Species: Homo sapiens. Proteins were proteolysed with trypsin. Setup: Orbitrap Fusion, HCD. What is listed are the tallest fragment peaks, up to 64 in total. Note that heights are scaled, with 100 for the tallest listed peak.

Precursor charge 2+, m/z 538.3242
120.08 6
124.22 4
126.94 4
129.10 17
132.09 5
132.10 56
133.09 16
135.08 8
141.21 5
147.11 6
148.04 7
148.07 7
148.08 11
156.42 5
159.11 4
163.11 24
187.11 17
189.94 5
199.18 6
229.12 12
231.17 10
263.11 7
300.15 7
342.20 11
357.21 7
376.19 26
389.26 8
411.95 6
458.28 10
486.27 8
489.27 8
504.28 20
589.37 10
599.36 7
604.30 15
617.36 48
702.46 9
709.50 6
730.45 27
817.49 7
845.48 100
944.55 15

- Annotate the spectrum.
  imm F (120.08), y1 (132.10), internal DL (229.12), y2 (231.17), internal DLL (342.20), b6-NH3 2+ (357.21), internal LFD (376.19), b3 (389.26), b4-H2O (486.27), internal LFDL (489.27), b4 (504.28), a5 (589.37), b5-H2O (599.36), b5 (617.36), a6 (702.46), b6 (730.45), b7 (845.48), b8 (944.55)

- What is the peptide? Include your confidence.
  KLFDLLDVL
Chance of being right: 0.99